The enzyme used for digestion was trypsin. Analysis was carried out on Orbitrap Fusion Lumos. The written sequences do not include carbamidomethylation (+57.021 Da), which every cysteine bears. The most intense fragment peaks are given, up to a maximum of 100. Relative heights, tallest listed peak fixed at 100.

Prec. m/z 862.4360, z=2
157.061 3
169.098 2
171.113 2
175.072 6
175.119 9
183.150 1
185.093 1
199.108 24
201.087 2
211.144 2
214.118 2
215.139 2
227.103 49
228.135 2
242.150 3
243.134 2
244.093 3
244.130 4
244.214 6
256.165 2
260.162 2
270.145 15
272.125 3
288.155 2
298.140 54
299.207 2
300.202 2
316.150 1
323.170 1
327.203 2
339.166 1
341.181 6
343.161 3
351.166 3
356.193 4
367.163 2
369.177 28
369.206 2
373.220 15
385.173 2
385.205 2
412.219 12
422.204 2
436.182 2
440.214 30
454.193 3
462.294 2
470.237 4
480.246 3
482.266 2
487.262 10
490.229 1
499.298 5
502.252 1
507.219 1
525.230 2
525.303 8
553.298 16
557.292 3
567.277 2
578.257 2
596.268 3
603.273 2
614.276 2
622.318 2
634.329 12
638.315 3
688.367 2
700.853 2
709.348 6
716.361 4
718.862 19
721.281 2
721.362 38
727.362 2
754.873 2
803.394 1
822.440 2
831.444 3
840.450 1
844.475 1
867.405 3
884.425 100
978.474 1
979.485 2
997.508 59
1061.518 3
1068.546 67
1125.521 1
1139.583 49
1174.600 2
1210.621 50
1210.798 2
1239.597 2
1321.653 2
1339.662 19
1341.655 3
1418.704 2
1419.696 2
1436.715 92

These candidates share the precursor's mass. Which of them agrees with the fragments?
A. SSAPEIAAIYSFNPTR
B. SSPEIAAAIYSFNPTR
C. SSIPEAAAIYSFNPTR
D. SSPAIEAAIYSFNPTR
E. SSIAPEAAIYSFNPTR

C, i.e. SSIPEAAAIYSFNPTR. Match counts for b and y ions: 13 for A, 14 for B, 18 for C, 14 for D and 15 for E.

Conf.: 0.99
Matched peaks:
884.425: y7
1436.715: y13
1068.546: y9
997.508: y8
298.140: PEA internal
1210.621: y11
1139.583: y10
227.103: PE internal
721.362: y6
440.214: PEAAA internal
369.177: PEAA internal
199.108: PT internal
1339.662: y12
718.862: y13++
553.298: PEAAAI internal
270.145: b3-H2O
373.220: y3
634.329: y5
487.262: y4
175.119: y1
175.072: b2
709.348: b8-H2O
356.193: y3-NH3
470.237: y4-NH3
867.405: y7-NH3
272.125: EAA internal
157.061: b2-H2O
638.315: b7-H2O
343.161: EAAA internal
201.087: EA internal
214.118: AAA internal
727.362: b8
1419.696: y13-NH3
171.113: PT-CO internal
1321.653: y12-H2O
822.440: b9-H2O
327.203: AAAI internal
567.277: b6-H2O
256.165: AAI internal
288.155: b3
385.205: b4
1418.704: y13-H2O
211.144: IP internal
260.162: a3
183.150: IP-CO internal
840.450: b9